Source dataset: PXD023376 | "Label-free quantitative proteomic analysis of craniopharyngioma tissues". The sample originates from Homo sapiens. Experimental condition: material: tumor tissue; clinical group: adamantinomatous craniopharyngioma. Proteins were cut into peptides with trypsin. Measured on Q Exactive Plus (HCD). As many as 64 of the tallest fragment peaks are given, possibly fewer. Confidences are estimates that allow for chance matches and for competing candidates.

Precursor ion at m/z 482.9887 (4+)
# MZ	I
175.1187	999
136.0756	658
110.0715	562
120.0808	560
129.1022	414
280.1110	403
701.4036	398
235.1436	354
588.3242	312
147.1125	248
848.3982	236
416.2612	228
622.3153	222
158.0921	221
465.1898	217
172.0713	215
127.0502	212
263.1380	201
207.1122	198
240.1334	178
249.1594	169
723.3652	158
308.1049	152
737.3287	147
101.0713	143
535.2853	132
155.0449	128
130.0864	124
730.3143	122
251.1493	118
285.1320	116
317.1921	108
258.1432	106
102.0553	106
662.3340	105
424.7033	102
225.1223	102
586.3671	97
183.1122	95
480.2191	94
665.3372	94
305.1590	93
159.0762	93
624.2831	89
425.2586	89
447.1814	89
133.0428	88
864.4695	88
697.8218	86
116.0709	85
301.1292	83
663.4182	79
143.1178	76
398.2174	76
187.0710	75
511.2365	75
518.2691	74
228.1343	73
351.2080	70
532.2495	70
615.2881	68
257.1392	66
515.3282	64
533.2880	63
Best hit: GNLLHFPSSQGEEEKEK
P(correct): 99%
PTMs: none | Calculated monoisotopic mass: 1927.9276 Da | Precursor mass error: -1.0 ppm | Intensity explained: 34% | Bond coverage: 9 of 16 | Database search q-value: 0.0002 | Protein match: TP53-binding protein 1 (TP53BP1, Q12888) | Location: 1060-1076 | Taxon: Homo sapiens | Observed mass: 1927.926 Da
Peaks accounted for:
y1 +K 147.1125
y4 +EKE 533.2880
y5 +E 662.3340
y7 +GE 848.3982
y7^2 424.7033
y9^2 +SQ 532.2495
y11^2 +PS 624.2831
y12^2 +F 697.8218
y13^3 +H 511.2365
b2 +GN 172.0713
y1-H2O 129.1022
y1-NH3 130.0864
y2-H2O 258.1432
y8-NH3^2 480.2191
y11-H2O^2 615.2881
b2-NH3 155.0449
b5-NH3 518.2691
b6-NH3 665.3372
int. LHF 398.2174
imm Q 101.0713
imm E 102.0553
imm H 110.0715
imm F 120.0808